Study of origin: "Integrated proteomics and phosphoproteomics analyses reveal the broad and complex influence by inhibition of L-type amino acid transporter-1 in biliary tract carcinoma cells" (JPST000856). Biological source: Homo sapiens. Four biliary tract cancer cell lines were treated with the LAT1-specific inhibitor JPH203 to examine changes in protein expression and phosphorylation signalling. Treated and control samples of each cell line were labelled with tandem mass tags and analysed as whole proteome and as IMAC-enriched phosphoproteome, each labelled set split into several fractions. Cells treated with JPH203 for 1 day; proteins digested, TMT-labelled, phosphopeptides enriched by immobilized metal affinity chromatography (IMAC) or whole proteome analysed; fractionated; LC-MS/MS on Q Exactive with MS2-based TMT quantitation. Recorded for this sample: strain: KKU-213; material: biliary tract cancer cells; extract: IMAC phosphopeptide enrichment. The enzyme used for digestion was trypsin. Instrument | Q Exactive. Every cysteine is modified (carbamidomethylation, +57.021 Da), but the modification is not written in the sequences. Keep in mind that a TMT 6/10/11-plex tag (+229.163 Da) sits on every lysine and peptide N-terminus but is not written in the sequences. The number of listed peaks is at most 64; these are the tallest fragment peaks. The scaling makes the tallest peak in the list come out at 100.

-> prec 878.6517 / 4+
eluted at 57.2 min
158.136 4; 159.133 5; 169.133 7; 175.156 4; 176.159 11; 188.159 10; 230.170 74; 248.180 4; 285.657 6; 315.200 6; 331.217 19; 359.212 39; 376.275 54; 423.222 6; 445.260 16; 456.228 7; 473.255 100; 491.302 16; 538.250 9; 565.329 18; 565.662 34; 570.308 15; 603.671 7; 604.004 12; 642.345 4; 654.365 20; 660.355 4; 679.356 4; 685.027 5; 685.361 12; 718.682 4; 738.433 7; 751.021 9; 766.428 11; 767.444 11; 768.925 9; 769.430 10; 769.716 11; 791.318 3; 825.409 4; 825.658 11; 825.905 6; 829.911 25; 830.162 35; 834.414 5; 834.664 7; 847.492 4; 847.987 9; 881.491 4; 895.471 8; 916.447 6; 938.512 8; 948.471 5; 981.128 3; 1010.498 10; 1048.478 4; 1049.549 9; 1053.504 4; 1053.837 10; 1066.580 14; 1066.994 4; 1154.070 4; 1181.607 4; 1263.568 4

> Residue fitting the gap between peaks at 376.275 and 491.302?
Taking the difference yields 115.027, in agreement with aspartate (D), residue mass 115.027.

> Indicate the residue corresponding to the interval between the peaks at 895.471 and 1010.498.
A gap of 115.027 fits aspartate (D), residue mass 115.027.

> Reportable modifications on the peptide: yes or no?
Yes. On the peptide: phosphorylation on S8 and phosphorylation on S9.

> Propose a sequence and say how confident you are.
{"ENPPVEDS[+79.9663]S[+79.9663]DEDDKRNQGNLYDK": 0.99}

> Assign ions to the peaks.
{"cleaved tag": 230.170, "a1+": 331.217, "b1+": 359.212, "y1+": 376.275, "internal-PPVE": 423.222, "a2+": 445.260, "b2-NH3+": 456.228, "b2+": 473.255, "y2+": 491.302, "internal-PPVED": 538.250, "y10+++": 565.329, "y10+++ iso1": 565.662, "b3+": 570.308, "y11+++": 603.671, "y11+++ iso1": 604.004, "y3+": 654.365, "y13+++": 685.027, "a5+": 738.433, "b5+": 766.428, "y4+": 767.444, "y10++": 847.492, "y5+": 881.491, "b6+": 895.471, "y6+": 938.512, "b7+": 1010.498, "y7-NH3+": 1049.549, "y7+": 1066.580}

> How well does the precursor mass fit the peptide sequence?
The calculated value is m/z 878.6522, and the resulting error is -0.6 ppm.

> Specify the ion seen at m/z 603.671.
m/z 603.671 corresponds to y11+++, i.e. the last 11 residues (DKRNQGNLYDK), charge 3+.